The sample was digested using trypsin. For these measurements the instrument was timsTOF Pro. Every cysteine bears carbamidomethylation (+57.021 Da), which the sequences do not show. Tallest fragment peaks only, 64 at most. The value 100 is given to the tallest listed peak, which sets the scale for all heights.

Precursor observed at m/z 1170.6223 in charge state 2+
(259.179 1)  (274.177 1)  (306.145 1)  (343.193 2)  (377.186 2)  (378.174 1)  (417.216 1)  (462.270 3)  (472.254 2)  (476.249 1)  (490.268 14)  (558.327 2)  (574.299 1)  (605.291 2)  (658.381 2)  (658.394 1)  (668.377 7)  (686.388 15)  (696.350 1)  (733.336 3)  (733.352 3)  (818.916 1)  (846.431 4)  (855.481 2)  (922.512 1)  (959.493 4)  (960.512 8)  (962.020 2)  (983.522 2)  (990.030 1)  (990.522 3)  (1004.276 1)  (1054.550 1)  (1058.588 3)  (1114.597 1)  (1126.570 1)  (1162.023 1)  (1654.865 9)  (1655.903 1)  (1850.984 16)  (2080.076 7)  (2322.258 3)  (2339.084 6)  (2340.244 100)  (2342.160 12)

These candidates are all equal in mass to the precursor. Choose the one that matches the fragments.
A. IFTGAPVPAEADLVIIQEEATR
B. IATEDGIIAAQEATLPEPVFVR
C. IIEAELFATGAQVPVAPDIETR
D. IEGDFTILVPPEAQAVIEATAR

Best fit: A
The counts of b and y ions that match are 13 for A, 0 for B, 0 for C and 0 for D.

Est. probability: 0.99
Assigned peaks: y4 = 476.249, y5 = 605.291, y6 = 733.352, y7 = 846.431, y9 = 1058.588, y15 = 1654.865, y17 = 1850.984, y19++ = 990.030, y20 = 2080.076, b5 = 490.268, b7 = 686.388, b10 = 983.522, b11 = 1054.550, b5-H2O = 472.254, b7-H2O = 668.377, a5 = 462.270, a7 = 658.394, p = 2340.244, int FTG = 306.145, int FTGA = 377.186